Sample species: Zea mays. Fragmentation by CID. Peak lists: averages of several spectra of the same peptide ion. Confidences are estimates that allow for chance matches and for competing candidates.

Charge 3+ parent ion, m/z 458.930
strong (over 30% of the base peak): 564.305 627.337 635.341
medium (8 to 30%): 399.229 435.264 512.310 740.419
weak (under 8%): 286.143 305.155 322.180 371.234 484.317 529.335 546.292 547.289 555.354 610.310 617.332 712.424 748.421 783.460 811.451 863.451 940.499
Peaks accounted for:
* 286.143 = b2+
* 305.155 = y2-NH3+
* 322.180 = y2+
* 371.234 = a3+
* 399.229 = b3+
* 435.264 = y3+
* 484.317 = a4+
* 512.310 = b4+
* 546.292 = y4-H2O+
* 564.305 = y4+
* 610.310 = b5-NH3+
* 617.332 = y5-H2O+
* 627.337 = b5+
* 635.341 = y5+
* 712.424 = a6+
* 740.419 = b6+
* 748.421 = y6+
* 783.460 = a7+
* 811.451 = b7+
* 863.451 = y7+
* 940.499 = b8+
Ranked matches: {"REILDIAEIFR": "99%"}
Calculated mass: 1373.7667 Da; Cleavages seen: 8 of 10; Residues the ladder does not order: R1-E2, F10-R11